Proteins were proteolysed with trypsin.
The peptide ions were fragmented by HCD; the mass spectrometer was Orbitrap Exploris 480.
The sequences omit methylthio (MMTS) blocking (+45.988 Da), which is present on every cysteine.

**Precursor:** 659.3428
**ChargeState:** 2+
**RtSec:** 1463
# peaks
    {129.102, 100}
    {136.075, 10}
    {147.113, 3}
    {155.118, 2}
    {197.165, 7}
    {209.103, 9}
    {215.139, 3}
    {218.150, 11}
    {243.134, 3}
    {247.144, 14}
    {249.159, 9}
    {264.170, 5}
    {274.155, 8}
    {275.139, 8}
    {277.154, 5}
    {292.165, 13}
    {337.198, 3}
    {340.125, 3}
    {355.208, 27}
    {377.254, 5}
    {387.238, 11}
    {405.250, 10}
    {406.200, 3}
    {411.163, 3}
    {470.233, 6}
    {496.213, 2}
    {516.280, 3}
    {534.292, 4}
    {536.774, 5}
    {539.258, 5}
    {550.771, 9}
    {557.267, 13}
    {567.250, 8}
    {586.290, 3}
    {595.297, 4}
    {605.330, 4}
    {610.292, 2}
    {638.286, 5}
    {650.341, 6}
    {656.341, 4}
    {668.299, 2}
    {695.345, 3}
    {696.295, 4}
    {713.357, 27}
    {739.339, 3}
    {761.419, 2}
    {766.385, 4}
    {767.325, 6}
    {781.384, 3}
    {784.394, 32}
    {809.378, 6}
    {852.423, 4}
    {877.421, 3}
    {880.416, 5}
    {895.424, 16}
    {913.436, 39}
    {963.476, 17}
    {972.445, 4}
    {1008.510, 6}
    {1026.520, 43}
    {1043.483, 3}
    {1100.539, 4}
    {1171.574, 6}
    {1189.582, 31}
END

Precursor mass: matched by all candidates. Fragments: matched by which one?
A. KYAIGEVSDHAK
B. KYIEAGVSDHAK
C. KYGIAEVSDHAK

Answer: B
Looking at matched b and y ions, we get 16 for A, 22 for B and 16 for C.

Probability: 99%
Fragment annotation: 129.102 [y1-H2O], 1026.520 [y10], 913.436 [y9], 784.394 [y8], 1189.582 [y11], 713.357 [y7], 355.208 [y3], 963.476 [b9], 895.424 [y9-H2O], 557.267 [y5], 292.165 [b2], 387.238 [b3-H2O], 218.150 [y2], 136.075 [imm. Y], 405.250 [b3], 550.771 [b10^2+], 249.159 [internal YI-CO], 209.103 [internal HA], 275.139 [b2-NH3], 274.155 [b2-H2O], 1171.574 [b11], 1008.510 [y10-H2O], 470.233 [y4], 650.341 [p-H2O^2+], 277.154 [internal YI], 264.170 [a2], 539.258 [y5-H2O], 377.254 [a3], 605.330 [b5], 656.341 [y6], 1100.539 [b10], 766.385 [y8-H2O], 534.292 [b4], 595.297 [y11^2+], 243.134 [internal IE], 695.345 [y7-H2O], 337.198 [y3-H2O], 147.113 [y1], 411.163 [internal SDHA], 516.280 [b4-H2O], 340.125 [internal SDH], 586.290 [b11^2+], 406.200 [internal YIE], 215.139 [internal IE-CO], 761.419 [b7]